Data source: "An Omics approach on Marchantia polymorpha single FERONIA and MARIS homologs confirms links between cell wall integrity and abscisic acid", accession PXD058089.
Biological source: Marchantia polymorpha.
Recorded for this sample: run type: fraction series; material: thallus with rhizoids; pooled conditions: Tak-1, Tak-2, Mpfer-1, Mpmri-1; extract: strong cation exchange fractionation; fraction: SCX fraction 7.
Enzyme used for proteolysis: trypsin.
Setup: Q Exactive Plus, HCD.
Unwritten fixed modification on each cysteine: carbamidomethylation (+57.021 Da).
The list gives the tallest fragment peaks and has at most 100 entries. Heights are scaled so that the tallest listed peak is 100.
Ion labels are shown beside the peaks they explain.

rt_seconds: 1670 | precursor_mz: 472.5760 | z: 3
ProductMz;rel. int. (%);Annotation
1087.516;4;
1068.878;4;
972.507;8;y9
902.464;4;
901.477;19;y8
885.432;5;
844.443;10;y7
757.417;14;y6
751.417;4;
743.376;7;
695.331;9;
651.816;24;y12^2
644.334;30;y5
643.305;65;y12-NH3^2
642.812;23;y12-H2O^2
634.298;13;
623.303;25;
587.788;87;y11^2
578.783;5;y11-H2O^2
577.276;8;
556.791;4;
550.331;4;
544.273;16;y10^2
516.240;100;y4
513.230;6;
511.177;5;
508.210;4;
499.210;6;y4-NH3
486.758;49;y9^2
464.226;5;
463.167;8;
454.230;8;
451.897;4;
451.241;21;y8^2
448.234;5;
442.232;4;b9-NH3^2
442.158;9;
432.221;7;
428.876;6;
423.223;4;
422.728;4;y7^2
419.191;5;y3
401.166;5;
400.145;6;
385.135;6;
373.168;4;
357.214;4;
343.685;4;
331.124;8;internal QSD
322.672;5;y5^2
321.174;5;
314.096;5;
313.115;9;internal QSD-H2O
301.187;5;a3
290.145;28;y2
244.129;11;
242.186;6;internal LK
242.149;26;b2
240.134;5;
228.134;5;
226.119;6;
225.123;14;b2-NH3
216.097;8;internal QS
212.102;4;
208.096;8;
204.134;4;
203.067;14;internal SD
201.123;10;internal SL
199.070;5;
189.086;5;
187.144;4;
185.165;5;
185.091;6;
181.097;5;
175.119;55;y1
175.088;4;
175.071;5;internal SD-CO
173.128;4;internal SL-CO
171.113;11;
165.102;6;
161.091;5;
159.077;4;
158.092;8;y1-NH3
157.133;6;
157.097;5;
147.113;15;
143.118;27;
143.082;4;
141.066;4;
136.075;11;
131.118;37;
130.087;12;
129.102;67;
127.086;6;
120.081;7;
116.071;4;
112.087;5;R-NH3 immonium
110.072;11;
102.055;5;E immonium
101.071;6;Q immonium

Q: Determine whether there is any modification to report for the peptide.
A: Modifications to report: none.

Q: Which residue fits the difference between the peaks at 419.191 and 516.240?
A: The gap amounts to 97.049; the matching residue is proline (P) at residue mass 97.053.

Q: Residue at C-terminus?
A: R, arginine.

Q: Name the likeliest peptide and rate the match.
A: {"IQSDAGSLKPEDR": "99%"}

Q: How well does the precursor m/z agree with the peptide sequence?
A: m/z (calc) = 472.5757; error = +0.7 ppm.

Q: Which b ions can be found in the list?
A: b2.